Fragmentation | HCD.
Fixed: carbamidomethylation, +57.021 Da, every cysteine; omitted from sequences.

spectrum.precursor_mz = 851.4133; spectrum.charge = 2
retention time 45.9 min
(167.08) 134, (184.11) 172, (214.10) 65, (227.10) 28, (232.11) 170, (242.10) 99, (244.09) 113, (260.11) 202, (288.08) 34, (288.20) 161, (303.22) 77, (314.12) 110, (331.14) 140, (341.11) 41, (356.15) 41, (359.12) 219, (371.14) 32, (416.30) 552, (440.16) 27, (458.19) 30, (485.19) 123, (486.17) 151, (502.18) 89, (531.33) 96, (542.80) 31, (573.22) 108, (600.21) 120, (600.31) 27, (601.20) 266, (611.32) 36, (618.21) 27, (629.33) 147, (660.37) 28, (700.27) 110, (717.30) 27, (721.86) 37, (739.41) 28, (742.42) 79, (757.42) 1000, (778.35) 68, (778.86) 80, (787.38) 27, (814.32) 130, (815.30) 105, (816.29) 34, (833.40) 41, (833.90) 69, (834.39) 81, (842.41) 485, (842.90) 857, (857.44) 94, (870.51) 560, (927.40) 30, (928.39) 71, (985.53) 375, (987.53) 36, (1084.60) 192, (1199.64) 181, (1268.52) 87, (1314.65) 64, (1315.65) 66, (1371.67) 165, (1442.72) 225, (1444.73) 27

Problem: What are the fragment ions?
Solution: 757.42 is y6; 842.90 is prec-NH3²⁺; 870.51 is y7; 416.30 is y3; 842.41 is prec-H2O²⁺; 985.53 is y8; 601.20 is b6-NH3; 1442.72 is y13; 359.12 is int AGDD; 260.11 is b2; 1084.60 is y9; 1199.64 is y10; 232.11 is a2; 1371.67 is y12; 486.17 is b5-NH3; 331.14 is b3; 814.32 is b8-H2O; 485.19 is b5-H2O; 600.21 is b6-H2O; 244.09 is int AGD; 314.12 is b3-NH3; 700.27 is b7-NH3; 815.30 is b8-NH3; 242.10 is b2-H2O; 531.33 is y4; 1268.52 is b12-H2O; 778.86 is y14-NH3²⁺; 303.22 is y2; 778.35 is b14²⁺; 1315.65 is y11 M+1; 1314.65 is y11; 721.86 is y13²⁺; 611.32 is int PEDLR; 288.08 is int GDD; 371.14 is b4-NH3; 542.80 is y9²⁺; 927.40 is b9-H2O; 227.10 is int PE; 739.41 is y6-H2O; 660.37 is y5; 717.30 is b7; 618.21 is b6; 787.38 is y14²⁺; 600.31 is y10²⁺

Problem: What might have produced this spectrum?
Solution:
1) QMAGDDVDLPEDLRK: 99%

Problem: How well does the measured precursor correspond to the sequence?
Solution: Expected m/z 851.4093; deviation +4.8 ppm.

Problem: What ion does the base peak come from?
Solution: m/z 757.42 is identified as y6, representing the last 6 residues (PEDLRK), charge 1+.

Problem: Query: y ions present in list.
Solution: y2, y3, y4, y5, y6, y7, y8, y9, y10, y11, y12, y13 and y14.